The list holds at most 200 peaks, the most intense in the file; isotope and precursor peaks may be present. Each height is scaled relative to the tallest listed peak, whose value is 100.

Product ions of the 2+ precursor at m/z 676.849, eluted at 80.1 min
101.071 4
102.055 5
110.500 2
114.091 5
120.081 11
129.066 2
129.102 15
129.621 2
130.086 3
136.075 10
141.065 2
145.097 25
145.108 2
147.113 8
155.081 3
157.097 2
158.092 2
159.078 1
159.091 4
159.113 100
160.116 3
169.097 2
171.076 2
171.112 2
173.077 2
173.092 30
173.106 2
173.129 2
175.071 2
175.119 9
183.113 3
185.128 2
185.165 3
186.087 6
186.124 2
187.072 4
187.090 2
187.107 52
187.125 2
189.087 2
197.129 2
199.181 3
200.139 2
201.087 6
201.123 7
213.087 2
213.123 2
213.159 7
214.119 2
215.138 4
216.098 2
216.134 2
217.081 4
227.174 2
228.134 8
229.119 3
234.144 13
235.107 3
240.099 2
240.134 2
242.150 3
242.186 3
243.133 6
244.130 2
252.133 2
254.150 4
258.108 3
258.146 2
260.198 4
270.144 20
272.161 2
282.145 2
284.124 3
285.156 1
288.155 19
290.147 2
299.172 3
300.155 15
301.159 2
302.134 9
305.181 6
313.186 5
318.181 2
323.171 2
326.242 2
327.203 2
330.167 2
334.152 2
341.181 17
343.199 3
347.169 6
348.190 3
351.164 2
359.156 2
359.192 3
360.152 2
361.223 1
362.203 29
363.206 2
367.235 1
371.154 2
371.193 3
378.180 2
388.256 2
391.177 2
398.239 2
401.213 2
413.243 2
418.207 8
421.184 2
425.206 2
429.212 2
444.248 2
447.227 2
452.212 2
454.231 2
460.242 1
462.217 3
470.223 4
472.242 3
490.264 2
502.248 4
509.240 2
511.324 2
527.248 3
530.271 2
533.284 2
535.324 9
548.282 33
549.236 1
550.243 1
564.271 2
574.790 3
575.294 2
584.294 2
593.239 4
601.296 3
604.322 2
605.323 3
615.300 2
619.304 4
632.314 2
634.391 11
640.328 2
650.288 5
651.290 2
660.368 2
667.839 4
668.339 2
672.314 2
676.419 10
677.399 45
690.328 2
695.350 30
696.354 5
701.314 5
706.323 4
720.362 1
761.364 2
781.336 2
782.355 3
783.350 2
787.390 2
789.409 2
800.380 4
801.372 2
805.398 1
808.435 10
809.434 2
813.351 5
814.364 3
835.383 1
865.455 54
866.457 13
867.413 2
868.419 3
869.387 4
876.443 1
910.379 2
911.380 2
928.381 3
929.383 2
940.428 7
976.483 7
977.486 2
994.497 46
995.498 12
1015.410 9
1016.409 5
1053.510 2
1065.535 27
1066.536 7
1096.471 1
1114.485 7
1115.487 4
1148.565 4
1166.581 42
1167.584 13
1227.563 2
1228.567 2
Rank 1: SVTAEGLFWGASK (confident, 99%)
Modifications: none; Theoretical neutral mass: 1351.6772 Da; Intensity explained: 65%; Backbone bonds with an ion: 11 of 12; Taxon: Marchantia polymorpha; Observed mass: 1351.683 Da; Residues the ladder does not order: S1-V2
Explained peaks:
  101.071 int. GA-CO
  102.055 imm(E)
  120.081 imm(F)
  129.066 int. GA
  129.102 y1-H2O
  130.086 y1-NH3
  141.065 int. AS-H2O
  145.097 int. TA-CO
  147.113 y1
  155.081 int. TA-H2O
  159.078 int. AS
  159.091 imm(W)
  159.113 a2
  160.116 a2 13C
  169.097 b2-H2O
  171.112 int. GL
  173.092 int. TA
  173.129 int. VT-CO
  183.113 int. VT-H2O
  187.072 int. EG
  187.107 b2
  201.087 int. AE
  201.123 int. VT
  216.098 int. GAS
  216.134 y2-H2O
  234.144 y2
  240.099 int. AEG-H2O
  254.150 int. VTA-H2O
  258.108 int. AEG
  270.144 b3-H2O
  272.161 int. VTA
  282.145 int. EGL-H2O
  284.124 int. TAE-H2O
  288.155 b3
  300.155 int. EGL
  301.159 int. EGL 13C
  302.134 int. TAE
  305.181 y3
  318.181 int. GLF
  334.152 int. FW
  341.181 b4-H2O
  359.156 int. TAEG
  359.192 b4
  362.203 y4
  363.206 y4 13C
  371.193 int. AEGL
  391.177 int. FWG
  470.223 b5-H2O
  527.248 b6-H2O
  530.271 y5-H2O
  548.282 y5
  574.790 y11-H2O(2+)
  575.294 y11-H2O(2+) 13C
  640.328 b7-H2O
  667.839 precursor-H2O(2+)
  668.339 precursor-H2O(2+) 13C
  695.350 y6
  696.354 y6 13C
  787.390 b8-H2O
  808.435 y7
  809.434 y7 13C
  865.455 y8
  866.457 y8 13C
  976.483 y9-H2O
  977.486 y9-H2O 13C
  994.497 y9
  995.498 y9 13C
  1065.535 y10
  1066.536 y10 13C
  1148.565 y11-H2O
  1166.581 y11
  1167.584 y11 13C

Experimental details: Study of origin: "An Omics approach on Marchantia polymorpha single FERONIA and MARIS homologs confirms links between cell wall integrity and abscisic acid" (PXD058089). Organism: Marchantia polymorpha. The study compares Marchantia polymorpha knock-down mutants of the FERONIA homolog (Mpfer-1) and the MARIS homolog (Mpmri-1) with wild-type Tak-1 and Tak-2 by transcriptomics and proteomics. It asks how these cell wall integrity components regulate defense and abscisic acid responses. Recorded for this sample: run type: fraction series; material: thallus with rhizoids; pooled conditions: Tak-1, Tak-2, Mpfer-1, Mpmri-1; extract: strong cation exchange fractionation; fraction: SCX fraction 5. Digest: trypsin. Acquisition: HCD on Q Exactive Plus.